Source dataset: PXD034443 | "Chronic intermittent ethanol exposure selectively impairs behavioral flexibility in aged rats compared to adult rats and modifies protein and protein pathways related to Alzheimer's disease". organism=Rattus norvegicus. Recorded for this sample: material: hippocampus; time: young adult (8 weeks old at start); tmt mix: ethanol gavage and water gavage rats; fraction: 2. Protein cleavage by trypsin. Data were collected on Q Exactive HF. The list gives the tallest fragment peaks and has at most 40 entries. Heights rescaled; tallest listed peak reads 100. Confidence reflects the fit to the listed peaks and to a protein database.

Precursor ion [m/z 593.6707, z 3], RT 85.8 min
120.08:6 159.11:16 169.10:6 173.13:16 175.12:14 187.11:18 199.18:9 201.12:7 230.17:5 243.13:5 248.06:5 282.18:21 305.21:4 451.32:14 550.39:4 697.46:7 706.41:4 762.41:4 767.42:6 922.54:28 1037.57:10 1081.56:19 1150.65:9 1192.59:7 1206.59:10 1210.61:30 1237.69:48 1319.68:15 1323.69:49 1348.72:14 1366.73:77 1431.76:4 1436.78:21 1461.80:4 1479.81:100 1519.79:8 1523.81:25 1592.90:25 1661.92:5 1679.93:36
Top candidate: VSILESLDK(tmtpro)WER (99%)
PTMs: a TMTpro tag on K9 | Chemical formula: C74[13C]7H132N18[15N]2O24 | Mass error: +0.2 ppm | Matched intensity: 65% | Bonds covered: 9 of 11 | Observed mass: 1777.990 Da
Fragment ions: 1479.81: y(9) | 1366.73: y(8) | 1237.69: y(7) | 1679.93: y(11) | 922.54: y(4) | 1592.90: y(10) | 282.18: b(3)-H2O | 187.11: b(2) | 159.11: a(2) | 173.13: internal SI-CO | 1348.72: y(8)-H2O | 175.12: y(1) | 1037.57: y(5) | 1150.65: y(6) | 201.12: internal SI | 169.10: b(2)-H2O | 243.13: internal LE | 1661.92: y(11)-H2O | 305.21: cleaved tag | 1461.80: y(9)-H2O